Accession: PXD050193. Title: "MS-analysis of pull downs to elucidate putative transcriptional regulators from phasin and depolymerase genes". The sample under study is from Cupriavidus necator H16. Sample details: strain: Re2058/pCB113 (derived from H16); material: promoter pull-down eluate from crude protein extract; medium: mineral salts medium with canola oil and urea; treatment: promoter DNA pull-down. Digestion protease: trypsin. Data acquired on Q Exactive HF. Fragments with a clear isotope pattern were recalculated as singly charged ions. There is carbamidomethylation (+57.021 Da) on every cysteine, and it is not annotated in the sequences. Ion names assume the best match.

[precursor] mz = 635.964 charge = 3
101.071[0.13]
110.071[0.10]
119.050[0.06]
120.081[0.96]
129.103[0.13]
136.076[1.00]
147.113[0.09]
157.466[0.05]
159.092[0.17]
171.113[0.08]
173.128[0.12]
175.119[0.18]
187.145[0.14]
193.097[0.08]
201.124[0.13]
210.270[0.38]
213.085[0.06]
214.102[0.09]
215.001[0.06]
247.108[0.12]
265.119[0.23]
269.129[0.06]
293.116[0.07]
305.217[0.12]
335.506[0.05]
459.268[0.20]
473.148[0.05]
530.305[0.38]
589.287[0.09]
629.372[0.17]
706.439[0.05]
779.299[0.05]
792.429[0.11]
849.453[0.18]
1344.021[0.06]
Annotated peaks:
175.119 y1 +R
459.268 y4 +GVQ
530.305 y5 +A
629.372 y6 +V
792.429 y7 +Y
849.453 y8 +G
293.116 b2 +EY
779.299 b7-H2O
265.119 a2
171.113 int. LG
101.071 imm(Q)
120.081 imm(F)
136.076 imm(Y)
Hits:
  EYFGDQGM(+15.99)LGYVAGVQR, probability 0.90
Modifications: oxidation on M8
Formula: C84H124N22O27S
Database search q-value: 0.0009
Measured neutral mass: 1904.870 Da
Order not fixed by the main ion series: E1-Y2, F3-L9, G14-Q16